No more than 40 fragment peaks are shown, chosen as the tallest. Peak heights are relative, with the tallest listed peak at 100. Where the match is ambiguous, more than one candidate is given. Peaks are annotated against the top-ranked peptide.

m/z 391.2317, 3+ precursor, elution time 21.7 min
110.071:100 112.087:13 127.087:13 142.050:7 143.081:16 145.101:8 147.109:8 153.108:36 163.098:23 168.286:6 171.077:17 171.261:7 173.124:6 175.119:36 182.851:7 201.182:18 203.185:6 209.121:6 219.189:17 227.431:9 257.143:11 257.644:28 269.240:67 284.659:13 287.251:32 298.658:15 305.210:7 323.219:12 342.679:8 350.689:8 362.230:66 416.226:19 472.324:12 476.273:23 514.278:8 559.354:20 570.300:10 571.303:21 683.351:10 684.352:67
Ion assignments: 175.119: y1+ +R | 472.324: y4+ +ALL | 559.354: y5+ +S | 362.230: b1+ +(itraq8)-G | 476.273: b2+ +N | 350.689: b4++ +HS | 298.658: b3-NH3++ | 683.351: b4-NH3+ | 110.071: H immonium | 112.087: R-NH3 immonium | 305.210: whole tag
Best hit: (itraq8)-GNHSALLR
Confidence: fairly high
Not ruled out: none
Molecular formula: C43[13C]7H86N17[15N]O14 | Precursor error: -3.7 ppm | Matched intensity: 38% | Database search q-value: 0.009 | Order taken from the database: A5-L7

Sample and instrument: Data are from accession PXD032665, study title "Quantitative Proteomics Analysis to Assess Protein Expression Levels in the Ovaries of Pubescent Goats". Sample origin: Capra hircus. Sample details: strain: Anhui white goat; material: ovary; itraq mix: prepubertal and pubertal ovaries. The peptides result from digestion with trypsin. The peptides were measured on Q Exactive HF.